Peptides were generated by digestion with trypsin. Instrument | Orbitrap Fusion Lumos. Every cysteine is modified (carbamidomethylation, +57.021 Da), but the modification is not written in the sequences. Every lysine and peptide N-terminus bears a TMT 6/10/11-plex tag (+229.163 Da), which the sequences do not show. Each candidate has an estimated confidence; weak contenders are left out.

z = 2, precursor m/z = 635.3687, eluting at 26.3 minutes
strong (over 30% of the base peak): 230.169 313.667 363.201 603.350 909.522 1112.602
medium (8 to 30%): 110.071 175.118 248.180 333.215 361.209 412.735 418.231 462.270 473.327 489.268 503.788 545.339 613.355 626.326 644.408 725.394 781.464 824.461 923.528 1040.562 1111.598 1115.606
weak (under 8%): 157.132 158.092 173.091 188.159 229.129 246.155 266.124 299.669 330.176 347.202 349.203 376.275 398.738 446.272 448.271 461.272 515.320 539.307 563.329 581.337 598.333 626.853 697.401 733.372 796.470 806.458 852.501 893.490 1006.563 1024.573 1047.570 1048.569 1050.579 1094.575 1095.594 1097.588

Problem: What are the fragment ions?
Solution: y1 +R at 175.118, y2 +A at 246.155, y3 +T at 347.202, y4 +V at 446.272, y5 +V at 545.339, y6 +V at 644.408, y7 +H at 781.464, y8 +A at 852.501, y9 +G at 909.522, b1 +M at 361.209, b2 +G at 418.231, b3 +A at 489.268, b4 +H at 626.326, b5 +V at 725.394, b5^2 at 363.201, b6 +V at 824.461, b6^2 at 412.735, b7 +V at 923.528, b7^2 at 462.270, b8 +T at 1024.573, y1-NH3 at 158.092, y2-NH3 at 229.129, y3-NH3 at 330.176, b6-H2O at 806.458, b8-H2O at 1006.563, b8-H2O^2 at 503.788, b9-H2O^2 at 539.307, a1 at 333.215, a3 at 461.272, a4 at 598.333, a5 at 697.401, a6 at 796.470, parent-NH3^2 at 626.853, internal-TA at 173.091, internal-GAH at 266.124, imm(H) at 110.071, whole tag at 230.169

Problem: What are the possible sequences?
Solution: MGAHVVVTAR (99%)

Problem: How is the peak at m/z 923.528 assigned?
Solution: m/z 923.528 is due to b7, that is, the first 7 residues (MGAHVVV), charge 1+.

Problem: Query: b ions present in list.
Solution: b1, b2, b3, b4, b5, b6, b7 and b8.

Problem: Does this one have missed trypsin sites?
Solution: None were missed.